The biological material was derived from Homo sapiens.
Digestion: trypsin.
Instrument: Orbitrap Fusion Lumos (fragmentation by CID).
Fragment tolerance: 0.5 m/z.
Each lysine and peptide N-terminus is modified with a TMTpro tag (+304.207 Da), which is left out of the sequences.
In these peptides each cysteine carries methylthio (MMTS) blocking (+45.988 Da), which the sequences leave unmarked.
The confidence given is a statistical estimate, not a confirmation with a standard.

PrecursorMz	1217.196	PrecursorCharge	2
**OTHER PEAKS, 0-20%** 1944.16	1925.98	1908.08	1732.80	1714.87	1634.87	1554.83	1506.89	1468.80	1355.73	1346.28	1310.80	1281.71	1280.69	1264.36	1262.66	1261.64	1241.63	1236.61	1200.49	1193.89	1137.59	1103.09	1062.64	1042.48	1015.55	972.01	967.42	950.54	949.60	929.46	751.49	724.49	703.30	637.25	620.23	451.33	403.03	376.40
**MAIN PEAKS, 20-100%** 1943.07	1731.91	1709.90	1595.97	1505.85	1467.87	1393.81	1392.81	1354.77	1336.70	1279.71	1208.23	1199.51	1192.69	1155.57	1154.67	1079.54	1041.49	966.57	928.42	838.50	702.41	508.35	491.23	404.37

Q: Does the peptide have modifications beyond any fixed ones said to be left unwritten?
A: No, there is none to report.

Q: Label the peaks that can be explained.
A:
- a(1), 376.40
- b(1), 404.37
- y(1), 451.33
- b(2), 491.23
- y(2), 508.35
- y(3)-NH3, 620.23
- y(3), 637.25
- b(4), 702.41
- b(4) M+1, 703.30
- y(4), 724.49
- y(5), 838.50
- b(6), 928.42
- b(6) M+1, 929.46
- y(6), 966.57
- y(6) M+1, 967.42
- y(15)²⁺, 972.01
- y(16)²⁺, 1015.55
- b(7), 1041.49
- b(7) M+1, 1042.48
- y(7)-NH3, 1062.64
- y(7), 1079.54
- b(8)-NH3, 1137.59
- b(8), 1154.67
- b(8) M+1, 1155.57
- y(8), 1192.69
- parent-H2O²⁺, 1208.23
- b(9), 1241.63
- y(9)-H2O, 1261.64
- y(9)-NH3, 1262.66
- y(9), 1279.71
- y(9) M+1, 1280.69
- b(10)-H2O, 1336.70
- b(10), 1354.77
- b(10) M+1, 1355.73
- y(10), 1392.81
- y(10) M+1, 1393.81
- b(11), 1467.87
- b(11) M+1, 1468.80
- y(11), 1505.85
- y(11) M+1, 1506.89
- b(12), 1595.97
- y(12), 1634.87
- b(13), 1709.90
- y(13)-NH3, 1714.87
- y(13), 1731.91
- y(13) M+1, 1732.80
- b(15)-H2O, 1908.08
- b(15), 1925.98
- y(15), 1943.07
- y(15) M+1, 1944.16

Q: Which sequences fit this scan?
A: VSPNPELLSLLQNSEGK, near certain, 99%

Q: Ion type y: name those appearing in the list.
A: y1, y2, y3, y4, y5, y6, y7, y8, y9, y10, y11, y12, y13, y15 and y16.

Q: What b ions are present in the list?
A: b1, b2, b4, b6, b7, b8, b9, b10, b11, b12, b13 and b15.

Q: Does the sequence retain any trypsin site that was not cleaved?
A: No missed cleavages.

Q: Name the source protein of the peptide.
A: Synaptopodin-2 (SYNPO2, Q9UMS6), residues 704 to 720.